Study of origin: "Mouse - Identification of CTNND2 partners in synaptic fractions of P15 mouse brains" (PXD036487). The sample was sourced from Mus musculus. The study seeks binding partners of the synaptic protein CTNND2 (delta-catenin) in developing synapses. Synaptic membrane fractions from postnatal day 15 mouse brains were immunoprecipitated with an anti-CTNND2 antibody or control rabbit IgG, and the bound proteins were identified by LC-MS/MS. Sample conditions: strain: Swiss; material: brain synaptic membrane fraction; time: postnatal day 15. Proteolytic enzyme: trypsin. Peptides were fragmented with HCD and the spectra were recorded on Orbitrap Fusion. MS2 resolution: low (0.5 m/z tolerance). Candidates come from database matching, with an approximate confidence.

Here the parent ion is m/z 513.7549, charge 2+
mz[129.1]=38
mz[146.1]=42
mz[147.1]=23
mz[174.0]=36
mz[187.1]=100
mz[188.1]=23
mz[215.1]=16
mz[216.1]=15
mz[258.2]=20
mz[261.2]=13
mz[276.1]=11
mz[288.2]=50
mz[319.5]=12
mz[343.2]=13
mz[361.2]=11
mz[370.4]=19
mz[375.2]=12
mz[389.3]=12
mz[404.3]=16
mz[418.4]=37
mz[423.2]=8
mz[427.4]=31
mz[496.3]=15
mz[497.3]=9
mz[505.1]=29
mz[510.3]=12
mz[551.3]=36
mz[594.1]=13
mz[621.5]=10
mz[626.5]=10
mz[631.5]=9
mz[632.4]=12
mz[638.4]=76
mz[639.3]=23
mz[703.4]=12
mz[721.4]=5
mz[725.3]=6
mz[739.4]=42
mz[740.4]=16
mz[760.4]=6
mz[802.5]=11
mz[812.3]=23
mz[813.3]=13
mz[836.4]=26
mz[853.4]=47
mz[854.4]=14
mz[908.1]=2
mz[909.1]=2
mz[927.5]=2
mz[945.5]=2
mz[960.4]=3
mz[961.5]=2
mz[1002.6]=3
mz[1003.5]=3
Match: [Acetyl]-MNTSFTRK 0.99
Modified residues: acetylation on the N-terminus | Formula: C43H71N13O14S | Theoretical neutral mass: 1025.4964 Da | Bonds covered: 6 of 7 | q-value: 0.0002 | Protein: 2',3'-cyclic-nucleotide 3'-phosphodiesterase (Cnp, P16330) | Organism: Mus musculus | Precursor neutral mass: 1025.495 Da
Peak annotations: [(129.1, "y1-H2O"), (146.1, "a1"), (147.1, "y1"), (174.0, "b1"), (276.1, "y4 2+"), (288.2, "b2"), (361.2, "a3 or y6-H2O 2+"), (370.4, "y6 2+"), (389.3, "b3"), (404.3, "y3"), (418.4, "y7-H2O 2+"), (427.4, "y7 2+"), (551.3, "y4"), (638.4, "y5"), (639.3, "y5 isotope"), (721.4, "y6-H2O"), (739.4, "y6"), (740.4, "y6 isotope"), (836.4, "y7-NH3"), (853.4, "y7"), (854.4, "y7 isotope")]